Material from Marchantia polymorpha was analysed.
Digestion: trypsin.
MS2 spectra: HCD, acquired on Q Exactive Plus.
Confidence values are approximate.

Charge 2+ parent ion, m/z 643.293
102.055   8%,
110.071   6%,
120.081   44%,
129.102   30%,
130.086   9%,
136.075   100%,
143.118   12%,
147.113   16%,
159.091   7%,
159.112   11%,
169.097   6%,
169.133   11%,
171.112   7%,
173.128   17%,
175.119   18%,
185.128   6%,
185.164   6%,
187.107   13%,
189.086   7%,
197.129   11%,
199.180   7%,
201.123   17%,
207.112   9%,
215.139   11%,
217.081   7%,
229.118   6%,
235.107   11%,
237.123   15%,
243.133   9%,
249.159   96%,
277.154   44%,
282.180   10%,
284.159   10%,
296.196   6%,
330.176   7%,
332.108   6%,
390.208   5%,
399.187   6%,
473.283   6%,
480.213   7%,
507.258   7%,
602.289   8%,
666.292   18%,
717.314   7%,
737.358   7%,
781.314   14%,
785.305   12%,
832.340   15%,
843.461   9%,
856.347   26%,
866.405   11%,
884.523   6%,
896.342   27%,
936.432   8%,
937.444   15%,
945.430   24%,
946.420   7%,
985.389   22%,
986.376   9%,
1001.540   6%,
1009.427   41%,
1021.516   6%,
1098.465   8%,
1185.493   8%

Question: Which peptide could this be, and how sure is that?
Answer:
#1 YLIDDWGM(+15.99)EK: 0.99

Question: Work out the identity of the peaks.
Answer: y1 = 147.113 | y4 = 480.213 | y5 = 666.292 | y6 = 781.314 | y7 = 896.342 | y8 = 1009.427 | b2 = 277.154 | y1-H2O = 129.102 | y1-NH3 = 130.086 | y6-CH4SO = 717.314 | y7-CH4SO = 832.340 | y8-CH4SO = 945.430 | b5-H2O = 602.289 | a2 = 249.159 | int(ID-CO) = 201.123 | int(ID) = 229.118 | imm E = 102.055 | imm Y = 136.075 | imm W = 159.091

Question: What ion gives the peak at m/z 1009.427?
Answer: Ion y8 is the peak at m/z 1009.427: the last 8 residues (IDDWGMEK), charge 1+.

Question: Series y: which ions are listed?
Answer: y1, y4, y5, y6, y7 and y8.